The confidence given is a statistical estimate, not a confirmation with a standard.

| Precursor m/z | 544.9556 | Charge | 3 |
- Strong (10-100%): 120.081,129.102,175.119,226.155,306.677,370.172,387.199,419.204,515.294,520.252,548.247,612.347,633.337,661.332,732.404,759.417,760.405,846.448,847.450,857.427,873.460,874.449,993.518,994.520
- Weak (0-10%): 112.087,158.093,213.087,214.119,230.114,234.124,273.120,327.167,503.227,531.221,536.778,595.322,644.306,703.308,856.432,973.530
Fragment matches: 175.119 [y1 +R], 387.199 [y3 +PD], 515.294 [y4 +K], 612.347 [y5 +P], 306.677 [y5²⁺], 759.417 [y6 +F], 873.460 [y7 +N], 419.204 [b3 +RFD], 548.247 [b4 +E], 661.332 [b5 +I], 760.405 [b6 +V], 874.449 [b7 +N], 158.093 [y1-NH3], 273.120 [y2-NH3], 370.172 [y3-NH3], 595.322 [y5-NH3], 531.221 [b4-NH3], 644.306 [b5-NH3], 856.432 [b7-H2O], 520.252 [a4], 633.337 [a5], 732.404 [a6], 846.448 [a7], 213.087 [PD internal], 214.119 [VN internal], 226.155 [PK internal], 112.087 [R-NH3 immonium], 120.081 [F immonium], 847.450 [a7 13C]
Leading candidate: RFDEIVNFPKPDR (confidence 0.99)
Modified residues: none | Theoretical neutral mass: 1631.8420 Da | Intensity explained: 88% | Backbone bonds with an ion: 9 of 12 | Neutral mass: 1631.845 Da | Residues whose order the peaks leave open: R1-D3, P11-D12

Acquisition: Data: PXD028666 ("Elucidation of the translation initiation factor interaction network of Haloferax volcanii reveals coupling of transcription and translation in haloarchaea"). Sample: Haloferax volcanii. Peptides were produced with trypsin as the protease. Which instrument and fragmentation? LTQ Orbitrap Velos and HCD.